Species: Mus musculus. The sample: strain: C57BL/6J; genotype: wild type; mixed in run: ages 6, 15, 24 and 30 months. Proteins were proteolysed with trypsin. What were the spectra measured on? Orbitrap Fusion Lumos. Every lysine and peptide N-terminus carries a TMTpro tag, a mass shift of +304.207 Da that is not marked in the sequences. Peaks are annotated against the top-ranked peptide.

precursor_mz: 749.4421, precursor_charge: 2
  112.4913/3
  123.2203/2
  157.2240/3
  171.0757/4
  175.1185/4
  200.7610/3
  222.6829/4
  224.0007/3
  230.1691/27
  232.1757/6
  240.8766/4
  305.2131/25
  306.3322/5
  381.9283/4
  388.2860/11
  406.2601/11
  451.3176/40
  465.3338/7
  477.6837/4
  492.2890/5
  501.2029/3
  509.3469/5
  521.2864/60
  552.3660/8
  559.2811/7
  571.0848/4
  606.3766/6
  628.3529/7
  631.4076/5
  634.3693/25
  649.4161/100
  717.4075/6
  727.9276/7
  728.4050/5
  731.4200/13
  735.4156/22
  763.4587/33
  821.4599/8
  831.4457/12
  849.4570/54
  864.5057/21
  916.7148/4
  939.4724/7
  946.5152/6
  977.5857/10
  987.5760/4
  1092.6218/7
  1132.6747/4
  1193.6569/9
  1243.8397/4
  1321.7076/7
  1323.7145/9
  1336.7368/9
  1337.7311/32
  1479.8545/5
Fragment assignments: 451.3176 [y1 +K], 552.3660 [y2 +T], 649.4161 [y3 +P], 763.4587 [y4 +N], 864.5057 [y5 +T], 977.5857 [y6 +I], 1092.6218 [y7 +D], 406.2601 [b1 +T], 521.2864 [b2 +D], 634.3693 [b3 +I], 735.4156 [b4 +T], 849.4570 [b5 +N], 946.5152 [b6 +P], 631.4076 [y3-18], 717.4075 [b4-18], 831.4457 [b5-18], 606.3766 [a3], 821.4599 [a5], 305.2131 [whole tag]
Peptide call: TDITNPTK
How sure: very high, 99%
Mods: only the fixed ones
Precursor error: +0.1 ppm
Cleavages seen: 7 of 7
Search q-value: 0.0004
Taxon: Mus musculus
Measured neutral mass: 1496.870 Da